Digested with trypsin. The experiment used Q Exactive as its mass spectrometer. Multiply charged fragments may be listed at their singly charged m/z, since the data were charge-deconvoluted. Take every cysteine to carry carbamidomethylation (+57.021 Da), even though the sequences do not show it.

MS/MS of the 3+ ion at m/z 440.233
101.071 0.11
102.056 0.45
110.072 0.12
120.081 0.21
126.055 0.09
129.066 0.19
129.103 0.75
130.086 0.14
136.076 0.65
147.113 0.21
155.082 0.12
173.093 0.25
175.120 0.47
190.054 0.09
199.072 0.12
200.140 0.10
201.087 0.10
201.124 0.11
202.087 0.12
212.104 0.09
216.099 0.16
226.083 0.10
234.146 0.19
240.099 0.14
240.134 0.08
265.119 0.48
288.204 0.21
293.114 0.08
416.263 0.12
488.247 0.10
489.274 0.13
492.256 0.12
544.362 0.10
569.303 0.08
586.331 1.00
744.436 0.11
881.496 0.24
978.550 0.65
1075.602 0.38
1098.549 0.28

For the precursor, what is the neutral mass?
The neutral mass is 1317.677 Da, from (m/z − 1.00728) × 3.

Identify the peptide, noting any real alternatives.
NEPPPPRNELR
Posterior probability: 0.98

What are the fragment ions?
imm E 102.056; y1 175.120; a2 216.099; b2-18 226.083; y2 288.204; y7 881.496; y8 978.550; y9 1075.602

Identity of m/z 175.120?
What appears at m/z 175.120 is y1, namely the last residue (R), charge 1+.